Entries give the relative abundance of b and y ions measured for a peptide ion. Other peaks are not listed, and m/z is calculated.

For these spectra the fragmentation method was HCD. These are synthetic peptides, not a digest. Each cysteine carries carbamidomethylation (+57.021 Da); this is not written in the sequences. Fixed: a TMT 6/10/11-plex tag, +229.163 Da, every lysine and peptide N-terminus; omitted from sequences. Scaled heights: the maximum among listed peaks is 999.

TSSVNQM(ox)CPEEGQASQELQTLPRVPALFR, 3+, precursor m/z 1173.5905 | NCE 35
175.119 416 y1
331.218 250 b1
418.250 250 b2
478.295 166 y8^2
505.282 416 b3
534.837 83 y9^2
585.361 83 y10^2
603.361 416 y5
604.350 416 b4
702.430 166 y6
705.933 416 y12^2
718.393 333 b5
834.483 83 y14^2
846.452 500 b6
877.999 83 y15^2
913.518 166 y16^2
955.584 83 y8
993.487 166 b7
1006.058 666 y18^2
1070.579 333 y19^2
1183.627 999 y21^2
1263.642 416 y22^2

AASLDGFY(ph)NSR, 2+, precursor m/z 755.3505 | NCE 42
175.119 559 y1
262.151 240 y2
301.207 789 b1
372.244 480 b2
376.194 120 y3
459.276 559 b3
572.361 180 b4
619.224 60 y4
687.387 649 b5
744.409 500 b6
766.292 50 y5
823.313 999 y6
891.477 210 b7
938.340 70 y7
1051.424 40 y8
1134.507 30 b8
1138.456 50 y9
1209.494 60 y10
1248.550 20 b9

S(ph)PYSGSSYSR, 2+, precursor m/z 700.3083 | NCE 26
262.151 30 y2
397.169 999 b1
425.214 20 y3
512.246 30 y4
599.278 20 y5
656.300 110 y6
657.285 70 b3
743.332 80 y7
888.370 20 b6
906.395 10 y8
1003.448 829 y9
1138.466 10 b8
1225.498 20 b9

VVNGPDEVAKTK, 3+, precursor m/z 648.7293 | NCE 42
329.239 999 b1
376.276 310 y1
417.794 110 y3^2
428.307 470 b2
453.313 170 y4^2
477.323 390 y2
502.847 200 y5^2
542.350 320 b3
567.368 380 y6^2
599.371 210 b4
624.882 20 y7^2
673.408 140 y8^2
701.919 230 y9^2
734.432 70 b10^2
758.940 220 y10^2
784.956 20 b11^2
808.475 210 y11^2
811.451 270 b6
834.581 110 y3
905.618 190 y4
940.494 140 b7
1004.687 50 y5
1039.562 60 b8
1110.599 40 b9
1133.729 30 y6
1345.809 30 y8
1402.831 40 y9
1615.942 10 y11

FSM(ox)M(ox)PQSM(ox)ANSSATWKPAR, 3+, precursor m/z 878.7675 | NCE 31
175.119 500 y1
343.209 999 y3
377.239 500 b1
464.271 250 b2
529.819 250 y7^2
573.335 250 y8^2
611.306 250 b3
616.851 250 y9^2
673.873 250 y10^2
709.391 500 y11^2
758.341 749 b4
826.425 500 y13^2
886.546 250 y5
938.980 500 y15^2
983.453 250 b6
987.594 500 y6
1058.631 250 y7
1145.663 500 y8
1232.695 500 y9
1346.738 500 y10
1417.775 250 y11

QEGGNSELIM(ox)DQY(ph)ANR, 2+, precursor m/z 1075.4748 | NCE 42
175.119 619 y1
289.162 150 y2
358.229 889 b1
360.199 160 y3
487.271 569 b2
544.293 230 b3
601.314 180 b4
603.229 140 y4
715.357 320 b5
731.287 460 y5
802.389 260 b6
846.314 140 y6
931.432 999 b7
1044.516 579 b8
1157.600 180 b9

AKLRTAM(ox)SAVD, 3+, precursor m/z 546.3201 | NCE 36
134.045 288 y1
233.113 390 y2
329.736 34 b2^2
464.329 34 b4^2
550.371 51 b6^2
623.889 85 b7^2
667.405 423 b8^2
702.924 999 b9^2
752.458 119 b10^2

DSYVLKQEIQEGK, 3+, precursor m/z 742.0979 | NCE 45
345.197 949 b1
376.276 260 y1
432.229 919 b2
433.297 649 y2
562.340 230 y3
582.855 150 b6^2
595.292 999 b3
646.884 110 b7^2
690.398 190 y4
694.361 669 b4
711.406 130 b8^2
767.948 20 b9^2
803.482 100 y5
807.445 260 b5
932.525 50 y6
1060.584 40 y7

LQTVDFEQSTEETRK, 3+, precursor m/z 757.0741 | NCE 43
266.692 40 y2^2
317.216 380 y3^2
343.254 999 b1
376.276 839 y1
381.737 110 y4^2
446.258 30 y5^2
471.313 689 b2
496.782 40 y6^2
532.377 40 y2
540.298 50 y7^2
572.361 460 b3
604.328 110 y8^2
633.424 140 y3
668.849 30 y9^2
671.429 150 b4
742.383 150 y10^2
762.467 60 y4
786.456 779 b5
799.897 40 y11^2
849.431 30 y12^2
891.510 40 y5
899.955 20 y13^2
933.524 130 b6
947.473 20 b14^2
963.984 20 y14^2
992.557 50 y6
1062.567 160 b7
1079.589 90 y7
1190.625 70 b8
1207.648 50 y8
1336.691 20 y9
1483.759 20 y10

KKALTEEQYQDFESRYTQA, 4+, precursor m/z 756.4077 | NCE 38
218.114 50 y2
294.218 30 b1^2
315.567 30 b2^3
319.161 30 y3
339.246 50 b3^3
376.941 70 b4^3
410.623 100 b5^3
453.637 390 b6^3
472.847 50 b2^2
482.225 10 y4
496.652 659 b7^3
508.365 120 b3^2
539.338 889 b8^3
564.907 180 b4^2
587.428 60 b1
593.692 150 b9^3
615.431 180 b5^2
636.378 30 b10^3
638.326 40 y5
674.721 130 b11^3
679.952 509 b6^2
725.358 370 y6
744.474 999 b7^2
808.503 919 b8^2
847.802 40 b15^3
854.400 240 y7
890.035 100 b9^2
902.156 20 b16^3
954.064 20 b10^2
1001.469 300 y8
1011.577 100 b11^2
1116.496 370 y9
1244.554 140 y10
1407.618 50 y11

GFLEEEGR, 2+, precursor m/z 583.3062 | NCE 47
175.119 819 y1
232.140 999 y2
287.192 500 b1
361.183 300 y3
434.260 839 b2
490.226 210 y4
547.344 480 b3
619.268 50 y5
676.387 410 b4
732.352 40 y6
805.429 130 b5
879.421 40 y7

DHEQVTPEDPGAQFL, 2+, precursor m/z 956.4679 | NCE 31
132.102 80 y1
279.170 100 y2
345.197 440 b1
482.256 110 b2
583.288 50 b8^2
611.299 180 b3
632.340 509 y6
640.801 340 b9^2
717.839 170 b11^2
739.357 320 b4
753.357 120 b12^2
817.386 60 b13^2
838.426 529 b5
939.473 999 b6
973.463 140 y9
1165.569 140 b8
1280.596 769 b9
1505.707 60 b12